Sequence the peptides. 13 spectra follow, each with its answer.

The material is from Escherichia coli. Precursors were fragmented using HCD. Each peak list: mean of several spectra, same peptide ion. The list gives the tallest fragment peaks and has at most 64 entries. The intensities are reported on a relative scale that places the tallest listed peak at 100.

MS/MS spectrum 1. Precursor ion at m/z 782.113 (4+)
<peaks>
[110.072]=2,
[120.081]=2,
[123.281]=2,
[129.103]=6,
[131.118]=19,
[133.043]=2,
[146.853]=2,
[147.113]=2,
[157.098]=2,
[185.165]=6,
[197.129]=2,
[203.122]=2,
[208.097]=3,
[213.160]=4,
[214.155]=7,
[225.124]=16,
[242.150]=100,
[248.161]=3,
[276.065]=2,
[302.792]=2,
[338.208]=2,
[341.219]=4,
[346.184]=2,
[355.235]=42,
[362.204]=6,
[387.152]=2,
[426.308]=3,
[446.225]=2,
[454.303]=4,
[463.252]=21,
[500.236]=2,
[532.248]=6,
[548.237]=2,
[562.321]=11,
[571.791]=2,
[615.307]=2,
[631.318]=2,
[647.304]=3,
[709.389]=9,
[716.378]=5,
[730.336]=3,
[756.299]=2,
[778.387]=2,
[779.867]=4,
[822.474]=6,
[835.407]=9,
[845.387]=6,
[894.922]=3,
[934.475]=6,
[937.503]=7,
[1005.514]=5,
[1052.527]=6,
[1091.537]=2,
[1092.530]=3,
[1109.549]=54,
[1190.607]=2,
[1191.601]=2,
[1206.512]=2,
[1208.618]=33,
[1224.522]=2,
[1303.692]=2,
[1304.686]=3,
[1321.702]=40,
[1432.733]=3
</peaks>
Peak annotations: 346.184 [y_3], 532.248 [y_5], 631.318 [y_6], 778.387 [y_7], 835.407 [y_8], 934.475 [y_9], 1005.514 [y_10], 571.791 [y_11(2+)], 615.307 [y_12(2+)], 730.336 [y_14(2+)], 779.867 [y_15(2+)], 845.387 [y_16(2+)], 894.922 [y_17(2+)], 157.098 [b_2], 1224.522 [b_11], 1206.512 [b_11-H2O], 129.103 [a_2], 110.072 [Imm-H], 120.081 [Imm-F], 133.043 [Imm-C(cam)]
Potential peptides: {"GVC[+57.0215]DLADKYDSLVMVDDSHAVGFVGENGR": "90%"}
PTMs: carbamidomethylation on C3
Cleavages seen: 15 of 28

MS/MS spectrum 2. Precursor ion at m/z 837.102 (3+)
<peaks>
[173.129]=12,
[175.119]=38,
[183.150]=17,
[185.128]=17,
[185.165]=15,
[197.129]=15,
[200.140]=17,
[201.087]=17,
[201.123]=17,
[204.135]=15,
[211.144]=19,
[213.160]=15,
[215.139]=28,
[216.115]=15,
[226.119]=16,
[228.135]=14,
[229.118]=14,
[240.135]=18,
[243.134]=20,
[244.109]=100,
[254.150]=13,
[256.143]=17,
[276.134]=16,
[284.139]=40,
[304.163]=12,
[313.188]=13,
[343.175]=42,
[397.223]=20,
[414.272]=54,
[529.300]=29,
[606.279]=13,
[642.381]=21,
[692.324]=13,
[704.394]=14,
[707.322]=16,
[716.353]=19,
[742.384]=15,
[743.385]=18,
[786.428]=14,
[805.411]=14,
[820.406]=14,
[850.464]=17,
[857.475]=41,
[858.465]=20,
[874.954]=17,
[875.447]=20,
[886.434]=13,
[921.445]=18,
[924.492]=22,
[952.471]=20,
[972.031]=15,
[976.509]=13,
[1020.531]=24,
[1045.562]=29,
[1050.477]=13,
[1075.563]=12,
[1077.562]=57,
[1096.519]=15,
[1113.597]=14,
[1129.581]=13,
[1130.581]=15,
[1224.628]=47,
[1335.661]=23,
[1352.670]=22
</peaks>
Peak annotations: 414.272 [y_4], 529.300 [y_5], 642.381 [y_6], 857.475 [y_8], 1020.531 [y_9], 1077.562 [y_10], 1224.628 [y_11], 1352.670 [y_12], 874.954 [y_15(2+)], 244.109 [b_2], 343.175 [b_3], 858.465 [b_8], 256.143 [y_5-H2O(2+)], 313.188 [y_6-NH3(2+)], 1335.661 [y_12-NH3], 1075.563 [y_19-NH3(2+)], 743.385 [b_7-H2O], 216.115 [a_2], 183.150 [internal PL-CO], 185.165 [internal VL-CO], 197.129 [internal LT-H2O], 201.123 [internal ID-CO], 211.144 [internal PL], 213.160 [internal VL], 215.139 [internal LT], 229.118 [internal ID], 276.134 [internal QF], 284.139 [internal PW], 397.223 [internal PWL], 875.447 [y_15(2+) 13C]
Potential peptides: {"GWVLTGFPWLQFGYSQIDGPLK": "99%"}
PTMs: none
Cleavages seen: 12 of 21

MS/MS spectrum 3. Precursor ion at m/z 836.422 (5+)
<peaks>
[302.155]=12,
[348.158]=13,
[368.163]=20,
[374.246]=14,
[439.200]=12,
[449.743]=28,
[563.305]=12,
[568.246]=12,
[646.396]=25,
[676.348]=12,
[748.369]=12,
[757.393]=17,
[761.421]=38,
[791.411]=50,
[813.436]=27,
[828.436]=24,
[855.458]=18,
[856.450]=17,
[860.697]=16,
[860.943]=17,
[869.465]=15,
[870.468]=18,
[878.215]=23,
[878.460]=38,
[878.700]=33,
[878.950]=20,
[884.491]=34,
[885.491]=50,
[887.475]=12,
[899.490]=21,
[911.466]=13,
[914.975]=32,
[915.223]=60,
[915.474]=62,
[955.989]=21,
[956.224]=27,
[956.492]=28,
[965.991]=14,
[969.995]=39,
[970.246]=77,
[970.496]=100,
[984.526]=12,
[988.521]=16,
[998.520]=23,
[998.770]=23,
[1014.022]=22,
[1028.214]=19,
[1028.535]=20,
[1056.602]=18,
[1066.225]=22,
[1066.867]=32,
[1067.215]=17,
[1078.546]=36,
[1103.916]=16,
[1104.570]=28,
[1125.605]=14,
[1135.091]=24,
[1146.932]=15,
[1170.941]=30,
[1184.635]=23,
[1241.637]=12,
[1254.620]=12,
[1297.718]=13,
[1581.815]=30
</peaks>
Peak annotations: 646.396 [y_6], 761.421 [y_7], 449.743 [y_8(2+)], 1125.605 [y_10], 563.305 [y_10(2+)], 1581.815 [y_14], 791.411 [y_14(2+)], 855.458 [y_15(2+)], 970.496 [y_17(2+)], 1014.022 [y_18(2+)], 676.348 [y_18(3+)], 1078.546 [y_19(2+)], 1135.091 [y_20(2+)], 1066.225 [y_28(3+)], 1103.916 [y_29(3+)], 1146.932 [y_30(3+)], 302.155 [b_3], 911.466 [y_16-NH3(2+)], 348.158 [internal FAE], 368.163 [internal GYF], 439.200 [internal GYFA]
Potential peptides: {"GMIGYFAEIDSEKINQLLESTEKPLMDNIHDTLSGLR": "90%"}
PTMs: none
Cleavages seen: 14 of 36

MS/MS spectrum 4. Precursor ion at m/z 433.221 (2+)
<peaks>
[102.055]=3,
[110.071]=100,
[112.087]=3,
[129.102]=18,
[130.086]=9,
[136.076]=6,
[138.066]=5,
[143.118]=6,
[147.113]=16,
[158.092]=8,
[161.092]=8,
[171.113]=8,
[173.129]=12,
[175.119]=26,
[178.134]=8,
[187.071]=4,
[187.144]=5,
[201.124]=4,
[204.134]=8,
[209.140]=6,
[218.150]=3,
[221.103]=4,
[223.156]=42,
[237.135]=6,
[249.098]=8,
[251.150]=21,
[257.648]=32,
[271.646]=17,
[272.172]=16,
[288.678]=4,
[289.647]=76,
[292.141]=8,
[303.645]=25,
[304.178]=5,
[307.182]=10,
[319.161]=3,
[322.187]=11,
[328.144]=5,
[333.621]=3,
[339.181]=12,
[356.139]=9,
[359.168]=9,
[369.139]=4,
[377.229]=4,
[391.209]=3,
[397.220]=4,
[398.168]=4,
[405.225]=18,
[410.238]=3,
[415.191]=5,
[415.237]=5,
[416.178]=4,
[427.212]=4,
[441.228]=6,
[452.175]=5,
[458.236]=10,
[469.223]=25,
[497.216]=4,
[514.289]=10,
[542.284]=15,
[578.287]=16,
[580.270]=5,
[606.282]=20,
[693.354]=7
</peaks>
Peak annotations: 161.092 [y_2], 397.220 [y_4], 251.150 [b_2], 322.187 [b_3], 469.223 [b_4], 606.282 [b_5], 303.645 [b_5(2+)], 304.178 [b_3-H2O], 405.225 [b_4-CH4SO], 542.284 [b_5-CH4SO], 223.156 [a_2], 441.228 [a_4], 578.287 [a_5], 356.139 [internal AM[+15.9949]H], 110.071 [Imm-H]
Potential peptides: {"HIAM[+15.9949]HVAA": "99%"}
PTMs: oxidation on M4
Cleavages seen: 5 of 7

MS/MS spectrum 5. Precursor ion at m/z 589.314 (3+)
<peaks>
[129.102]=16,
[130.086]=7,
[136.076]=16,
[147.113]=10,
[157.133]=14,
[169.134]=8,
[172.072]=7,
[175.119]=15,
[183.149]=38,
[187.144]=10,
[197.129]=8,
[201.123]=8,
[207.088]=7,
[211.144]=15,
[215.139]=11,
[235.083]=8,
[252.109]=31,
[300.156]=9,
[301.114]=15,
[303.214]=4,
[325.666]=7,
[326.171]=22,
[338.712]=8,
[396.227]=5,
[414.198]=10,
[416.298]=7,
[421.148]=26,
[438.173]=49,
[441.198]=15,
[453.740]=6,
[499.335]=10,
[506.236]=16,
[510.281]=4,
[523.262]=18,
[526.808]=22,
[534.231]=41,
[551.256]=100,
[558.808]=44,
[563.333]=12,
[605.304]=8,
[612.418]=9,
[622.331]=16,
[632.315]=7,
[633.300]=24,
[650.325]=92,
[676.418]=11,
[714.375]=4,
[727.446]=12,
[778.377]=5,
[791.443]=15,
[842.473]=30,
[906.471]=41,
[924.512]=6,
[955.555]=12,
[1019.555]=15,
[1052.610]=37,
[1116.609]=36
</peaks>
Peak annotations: 147.113 [y_1], 303.214 [y_2], 416.298 [y_3], 563.333 [y_4], 676.418 [y_5], 338.712 [y_5(2+)], 791.443 [y_6], 396.227 [y_6(2+)], 906.471 [y_7], 453.740 [y_7(2+)], 1019.555 [y_8], 510.281 [y_8(2+)], 1116.609 [y_9], 558.808 [y_9(2+)], 252.109 [b_2], 438.173 [b_4], 551.256 [b_5], 650.325 [b_6], 325.666 [b_6(2+)], 129.102 [y_1-H2O], 130.086 [y_1-NH3], 499.335 [y_4-CH4SO], 612.418 [y_5-CH4SO], 727.446 [y_6-CH4SO], 842.473 [y_7-CH4SO], 955.555 [y_8-CH4SO], 1052.610 [y_9-CH4SO], 526.808 [y_9-CH4SO(2+)], 235.083 [b_2-NH3], 421.148 [b_4-NH3], 534.231 [b_5-NH3], 632.315 [b_6-H2O], 633.300 [b_6-NH3], 523.262 [a_5], 622.331 [a_6], 169.134 [internal VP-CO], 172.072 [internal NG], 183.149 [internal PL-CO], 197.129 [internal VP], 211.144 [internal PL], 300.156 [internal GEI], 301.114 [internal NGE], 326.171 [internal PLD], 414.198 [internal NGEI], 441.198 [internal PLDD]
Potential peptides: {"HNGEIVPLDDIM[+15.9949]LRK": "99%"}
PTMs: oxidation on M12
Cleavages seen: 12 of 14

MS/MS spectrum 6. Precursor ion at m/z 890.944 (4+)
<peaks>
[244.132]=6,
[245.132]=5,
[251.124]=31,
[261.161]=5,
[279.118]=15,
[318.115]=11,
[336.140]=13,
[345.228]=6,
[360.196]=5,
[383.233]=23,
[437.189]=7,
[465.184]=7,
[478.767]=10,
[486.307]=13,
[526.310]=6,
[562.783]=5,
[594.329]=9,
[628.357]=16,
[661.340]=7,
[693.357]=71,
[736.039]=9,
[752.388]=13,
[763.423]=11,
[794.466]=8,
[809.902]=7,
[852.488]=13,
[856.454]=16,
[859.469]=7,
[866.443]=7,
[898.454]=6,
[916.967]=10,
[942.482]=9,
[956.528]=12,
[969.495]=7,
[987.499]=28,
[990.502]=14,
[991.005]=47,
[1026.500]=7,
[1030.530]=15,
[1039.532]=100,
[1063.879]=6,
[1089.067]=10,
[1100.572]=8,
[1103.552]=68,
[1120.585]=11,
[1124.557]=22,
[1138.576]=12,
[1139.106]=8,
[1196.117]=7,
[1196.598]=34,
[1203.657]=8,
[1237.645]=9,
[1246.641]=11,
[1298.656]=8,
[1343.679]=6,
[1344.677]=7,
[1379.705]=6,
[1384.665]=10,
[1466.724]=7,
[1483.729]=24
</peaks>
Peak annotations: 486.307 [y_4], 859.469 [y_7], 956.528 [y_8], 478.767 [y_8(2+)], 763.423 [y_12(2+)], 856.454 [y_14(2+)], 942.482 [y_16(2+)], 991.005 [y_17(2+)], 1039.532 [y_18(2+)], 693.357 [y_18(3+)], 1089.067 [y_19(2+)], 1196.117 [y_21(2+)], 1246.641 [y_22(2+)], 1343.679 [y_24(2+)], 1063.879 [y_29(3+)], 1384.665 [b_14], 1483.729 [b_15], 1030.530 [y_18-H2O(2+)], 1237.645 [y_22-H2O(2+)], 245.132 [internal PF]
Potential peptides: {"GQGETLAFAGHTDVVPPGDADRWINPPFEPTIR": "90%"}
PTMs: none
Cleavages seen: 13 of 32

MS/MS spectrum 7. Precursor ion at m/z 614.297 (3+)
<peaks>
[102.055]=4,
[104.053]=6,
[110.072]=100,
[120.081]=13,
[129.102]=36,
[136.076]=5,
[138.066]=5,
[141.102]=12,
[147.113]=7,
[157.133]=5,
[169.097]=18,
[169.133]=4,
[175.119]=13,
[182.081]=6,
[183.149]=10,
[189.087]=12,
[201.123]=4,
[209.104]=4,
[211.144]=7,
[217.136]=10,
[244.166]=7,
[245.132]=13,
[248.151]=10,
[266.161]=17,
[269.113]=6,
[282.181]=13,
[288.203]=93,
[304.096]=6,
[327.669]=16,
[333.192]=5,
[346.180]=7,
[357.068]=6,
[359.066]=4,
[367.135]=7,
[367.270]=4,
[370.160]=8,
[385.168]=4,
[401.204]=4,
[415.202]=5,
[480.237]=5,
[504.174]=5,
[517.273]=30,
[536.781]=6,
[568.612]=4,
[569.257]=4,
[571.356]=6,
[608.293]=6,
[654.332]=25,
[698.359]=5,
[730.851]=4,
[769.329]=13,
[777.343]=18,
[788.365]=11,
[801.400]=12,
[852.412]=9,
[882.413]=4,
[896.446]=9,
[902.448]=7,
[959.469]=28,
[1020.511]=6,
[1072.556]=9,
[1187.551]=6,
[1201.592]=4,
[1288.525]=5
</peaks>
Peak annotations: 175.119 [y_1], 288.203 [y_2], 517.273 [y_5], 654.332 [y_6], 327.669 [y_6(2+)], 801.400 [y_7], 401.204 [y_7(2+)], 902.448 [y_8], 959.469 [y_9], 480.237 [y_9(2+)], 1072.556 [y_10], 536.781 [y_10(2+)], 1201.592 [y_11], 730.851 [y_14(2+)], 788.365 [y_15(2+)], 852.412 [y_16(2+)], 568.612 [y_16(3+)], 266.161 [b_2], 769.329 [b_7], 385.168 [b_7(2+)], 882.413 [b_8], 1187.551 [b_11], 777.343 [b_15(2+)], 248.151 [b_2-H2O], 608.293 [p-H2O(3+)], 304.096 [internal DGM], 367.135 [internal HGGD], 102.055 [Imm-E], 104.053 [Imm-M], 110.072 [Imm-H], 120.081 [Imm-F]
Potential peptides: {"HKDGMAEIGTFHGGDLR": "99%"}
PTMs: none
Cleavages seen: 12 of 16

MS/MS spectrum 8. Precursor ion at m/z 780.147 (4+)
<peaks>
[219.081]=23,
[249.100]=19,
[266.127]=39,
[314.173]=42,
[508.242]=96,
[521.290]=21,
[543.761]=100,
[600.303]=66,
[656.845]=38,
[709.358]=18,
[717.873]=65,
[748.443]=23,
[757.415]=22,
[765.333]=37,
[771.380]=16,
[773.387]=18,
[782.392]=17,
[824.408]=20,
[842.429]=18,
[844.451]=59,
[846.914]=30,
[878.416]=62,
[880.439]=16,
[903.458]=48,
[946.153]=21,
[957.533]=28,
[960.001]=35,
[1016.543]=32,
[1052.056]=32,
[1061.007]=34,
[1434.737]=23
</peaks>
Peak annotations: 521.290 [y_4], 757.415 [y_6], 844.451 [y_7], 957.533 [y_8], 1434.737 [y_12], 717.873 [y_12(2+)], 782.392 [y_13(2+)], 846.914 [y_14(2+)], 903.458 [y_15(2+)], 960.001 [y_16(2+)], 1016.543 [y_17(2+)], 1052.056 [y_18(2+)], 266.127 [b_2], 765.333 [b_7], 878.416 [b_8], 508.242 [b_9(2+)], 543.761 [b_10(2+)], 600.303 [b_11(2+)], 656.845 [b_12(2+)], 842.429 [b_15(2+)], 709.358 [y_12-NH3(2+)], 773.387 [y_13-H2O(2+)], 249.100 [b_2-NH3], 219.081 [internal SM]
Potential peptides: {"HQQQGGEIHALLLEEPENHLSHVSMKR": "99%"}
PTMs: none
Cleavages seen: 14 of 26

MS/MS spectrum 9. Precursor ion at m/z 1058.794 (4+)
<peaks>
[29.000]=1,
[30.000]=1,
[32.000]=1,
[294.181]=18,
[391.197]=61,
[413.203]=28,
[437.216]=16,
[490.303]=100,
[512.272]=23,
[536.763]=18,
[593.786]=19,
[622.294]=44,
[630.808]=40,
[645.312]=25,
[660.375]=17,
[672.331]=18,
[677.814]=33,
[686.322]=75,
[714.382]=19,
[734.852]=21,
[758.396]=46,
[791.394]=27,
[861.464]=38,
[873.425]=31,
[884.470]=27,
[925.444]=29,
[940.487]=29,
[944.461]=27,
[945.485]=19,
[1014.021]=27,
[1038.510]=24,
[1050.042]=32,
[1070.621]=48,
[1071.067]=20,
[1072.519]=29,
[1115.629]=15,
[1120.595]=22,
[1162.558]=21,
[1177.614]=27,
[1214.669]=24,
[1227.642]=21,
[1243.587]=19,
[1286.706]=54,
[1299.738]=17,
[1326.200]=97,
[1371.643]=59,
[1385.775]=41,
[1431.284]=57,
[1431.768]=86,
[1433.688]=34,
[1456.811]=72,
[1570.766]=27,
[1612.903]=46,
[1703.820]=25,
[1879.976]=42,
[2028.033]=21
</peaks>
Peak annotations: 861.464 [y_8], 1162.558 [y_11], 1570.766 [y_15], 1879.976 [y_18], 940.487 [y_18(2+)], 1014.021 [y_19(2+)], 1177.614 [y_22(2+)], 1326.200 [y_25(2+)], 884.470 [y_25(3+)], 1120.595 [y_32(3+)], 645.312 [b_5], 758.396 [b_6], 873.425 [b_7], 437.216 [b_7(2+)], 944.461 [b_8], 1072.519 [b_9], 536.763 [b_9(2+)], 593.786 [b_10(2+)], 1243.587 [b_11], 622.294 [b_11(2+)], 1371.643 [b_12], 686.322 [b_12(2+)], 734.852 [b_13(2+)], 791.394 [b_14(2+)], 677.814 [b_12-NH3(2+)], 1038.510 [b_19-NH3(2+)], 413.203 [internal PTVD], 512.272 [internal PTVDV]
Potential peptides: {"HEHQLIDAQNGQPLPTVDVIFPIVHGTLGEDGSLQGMLR": "90%"}
PTMs: none
Cleavages seen: 16 of 38

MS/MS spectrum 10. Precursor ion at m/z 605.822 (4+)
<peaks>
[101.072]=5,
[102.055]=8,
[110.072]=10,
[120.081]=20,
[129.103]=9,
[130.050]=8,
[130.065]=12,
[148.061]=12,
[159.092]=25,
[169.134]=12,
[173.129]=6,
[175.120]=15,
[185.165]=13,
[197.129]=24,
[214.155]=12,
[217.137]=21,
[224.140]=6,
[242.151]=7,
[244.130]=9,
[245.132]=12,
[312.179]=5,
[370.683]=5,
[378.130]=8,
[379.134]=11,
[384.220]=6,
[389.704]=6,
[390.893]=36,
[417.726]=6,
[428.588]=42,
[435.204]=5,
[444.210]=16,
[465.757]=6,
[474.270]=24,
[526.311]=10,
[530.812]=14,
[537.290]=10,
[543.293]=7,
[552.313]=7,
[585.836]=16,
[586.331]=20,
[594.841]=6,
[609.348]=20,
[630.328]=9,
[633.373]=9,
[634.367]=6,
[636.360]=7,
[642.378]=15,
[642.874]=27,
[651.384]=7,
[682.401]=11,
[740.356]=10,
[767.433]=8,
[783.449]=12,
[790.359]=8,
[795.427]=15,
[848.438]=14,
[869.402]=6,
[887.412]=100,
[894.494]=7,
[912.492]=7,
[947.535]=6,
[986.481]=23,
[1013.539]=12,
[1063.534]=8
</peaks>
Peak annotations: 175.120 [y_1], 312.179 [y_2], 526.311 [y_4], 682.401 [y_6], 783.449 [y_7], 912.492 [y_8], 1013.539 [y_9], 609.348 [b_6], 795.427 [b_7], 894.494 [b_8], 389.704 [b_7-NH3(2+)], 767.433 [a_7], 102.055 [Imm-E], 110.072 [Imm-H], 159.092 [Imm-W]
Potential peptides: {"GRAPLNWVLVN[+0.9840]GETETGVTLHR": "90%"}
PTMs: deamidation on N11
Cleavages seen: 10 of 21

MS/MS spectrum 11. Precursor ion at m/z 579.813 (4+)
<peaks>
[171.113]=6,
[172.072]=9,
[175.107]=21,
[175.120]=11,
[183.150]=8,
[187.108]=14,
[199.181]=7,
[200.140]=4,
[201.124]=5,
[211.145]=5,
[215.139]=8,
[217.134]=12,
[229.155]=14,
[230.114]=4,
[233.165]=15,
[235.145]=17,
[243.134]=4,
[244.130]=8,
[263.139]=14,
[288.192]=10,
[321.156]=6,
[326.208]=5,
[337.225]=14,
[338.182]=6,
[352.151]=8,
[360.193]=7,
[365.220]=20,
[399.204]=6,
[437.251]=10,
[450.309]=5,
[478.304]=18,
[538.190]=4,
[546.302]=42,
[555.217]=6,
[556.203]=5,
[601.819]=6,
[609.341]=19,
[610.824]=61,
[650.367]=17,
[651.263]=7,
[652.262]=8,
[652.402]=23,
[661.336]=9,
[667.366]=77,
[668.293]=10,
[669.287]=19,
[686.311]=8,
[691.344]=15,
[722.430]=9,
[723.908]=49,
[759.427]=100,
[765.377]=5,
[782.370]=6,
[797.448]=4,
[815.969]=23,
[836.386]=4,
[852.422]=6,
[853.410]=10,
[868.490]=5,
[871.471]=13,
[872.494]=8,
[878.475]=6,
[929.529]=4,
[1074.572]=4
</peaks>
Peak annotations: 175.120 [y_1], 338.182 [y_2], 437.251 [y_3], 650.367 [y_5], 878.475 [y_7], 546.302 [y_9(2+)], 610.824 [y_10(2+)], 667.366 [y_11(2+)], 723.908 [y_12(2+)], 759.427 [y_13(2+)], 815.969 [y_14(2+)], 929.529 [y_16(2+)], 172.072 [b_2], 686.311 [b_7], 321.156 [y_2-NH3], 1074.572 [y_9-NH3], 601.819 [y_10-H2O(2+)], 555.217 [b_6-H2O], 556.203 [b_6-NH3], 669.287 [b_7-NH3], 782.370 [b_8-NH3], 852.422 [b_9-H2O], 853.410 [b_9-NH3], 215.139 [internal LE-CO], 235.145 [internal VY-CO], 243.134 [internal LE], 263.139 [internal VY]
Potential peptides: {"GNTGENLLALLEGRLDNVVYR": "99%"}
PTMs: none
Cleavages seen: 13 of 20

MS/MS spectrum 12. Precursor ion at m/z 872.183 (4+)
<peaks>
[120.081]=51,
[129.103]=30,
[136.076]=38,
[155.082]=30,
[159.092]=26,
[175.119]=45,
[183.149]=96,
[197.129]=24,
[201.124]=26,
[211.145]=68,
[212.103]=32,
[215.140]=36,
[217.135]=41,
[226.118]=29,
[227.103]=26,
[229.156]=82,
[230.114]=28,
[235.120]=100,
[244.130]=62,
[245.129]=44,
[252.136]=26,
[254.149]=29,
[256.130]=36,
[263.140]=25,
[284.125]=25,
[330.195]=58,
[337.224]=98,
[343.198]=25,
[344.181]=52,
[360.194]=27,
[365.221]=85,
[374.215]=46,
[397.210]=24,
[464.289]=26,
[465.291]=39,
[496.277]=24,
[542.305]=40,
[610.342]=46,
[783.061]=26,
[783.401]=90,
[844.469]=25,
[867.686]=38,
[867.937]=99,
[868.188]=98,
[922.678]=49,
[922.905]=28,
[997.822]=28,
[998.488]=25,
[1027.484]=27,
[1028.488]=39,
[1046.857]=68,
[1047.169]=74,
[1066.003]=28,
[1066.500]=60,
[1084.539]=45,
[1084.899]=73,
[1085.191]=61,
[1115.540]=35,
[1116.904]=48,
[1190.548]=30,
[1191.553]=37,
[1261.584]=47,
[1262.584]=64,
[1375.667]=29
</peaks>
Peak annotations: 175.119 [y_1], 374.215 [y_3], 245.129 [y_4(2+)], 783.061 [y_20(3+)], 997.822 [y_26(3+)], 1046.857 [y_27(3+)], 1084.539 [y_28(3+)], 1116.904 [y_29(3+)], 235.120 [b_2], 330.195 [b_3-H2O], 867.686 [p-H2O(4+)], 867.937 [p-NH3(4+)], 397.210 [internal APVE], 120.081 [Imm-F], 136.076 [Imm-Y], 159.092 [Imm-W], 868.188 [p-NH3(4+) 13C]
Potential peptides: {"HPLFVTN[+0.9840]VDDTRLDDIAAWTYRAPVEDQAR": "90%"}
PTMs: deamidation on N7
Cleavages seen: 8 of 29

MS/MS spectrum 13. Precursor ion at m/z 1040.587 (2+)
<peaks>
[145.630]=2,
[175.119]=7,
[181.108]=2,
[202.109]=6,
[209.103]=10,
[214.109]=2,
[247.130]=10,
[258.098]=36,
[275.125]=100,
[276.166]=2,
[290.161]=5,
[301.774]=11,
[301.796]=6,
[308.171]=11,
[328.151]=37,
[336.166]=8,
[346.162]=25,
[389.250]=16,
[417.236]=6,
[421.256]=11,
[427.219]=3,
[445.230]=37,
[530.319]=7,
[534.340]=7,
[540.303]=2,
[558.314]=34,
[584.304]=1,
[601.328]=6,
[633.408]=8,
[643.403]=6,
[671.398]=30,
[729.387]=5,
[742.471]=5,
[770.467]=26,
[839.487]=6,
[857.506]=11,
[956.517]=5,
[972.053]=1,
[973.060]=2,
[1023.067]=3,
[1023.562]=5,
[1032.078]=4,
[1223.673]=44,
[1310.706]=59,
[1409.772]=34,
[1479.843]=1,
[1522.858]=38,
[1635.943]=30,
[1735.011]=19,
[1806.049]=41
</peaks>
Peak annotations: 175.119 [y_1], 276.166 [y_2], 389.250 [y_3], 601.328 [y_5], 729.387 [y_7], 956.517 [y_9], 1223.673 [y_12], 1310.706 [y_13], 1409.772 [y_14], 1522.858 [y_15], 1635.943 [y_16], 1735.011 [y_17], 1806.049 [y_18], 972.053 [y_19(2+)], 275.125 [b_2], 346.162 [b_3], 445.230 [b_4], 558.314 [b_5], 671.398 [b_6], 770.467 [b_7], 857.506 [b_8], 1479.843 [b_15], 584.304 [y_5-NH3], 328.151 [b_3-H2O], 427.219 [b_4-H2O], 540.303 [b_5-H2O], 839.487 [b_8-H2O], 247.130 [a_2], 417.236 [a_4], 530.319 [a_5], 643.403 [a_6], 742.471 [a_7], 1032.078 [p-NH3(2+)], 181.108 [internal HA-CO], 209.103 [internal HA], 308.171 [internal HAV], 421.256 [internal HAVI]
Potential peptides: {"HHAVILVSPAVVQGAPDITR": "99%"}
PTMs: none
Cleavages seen: 14 of 19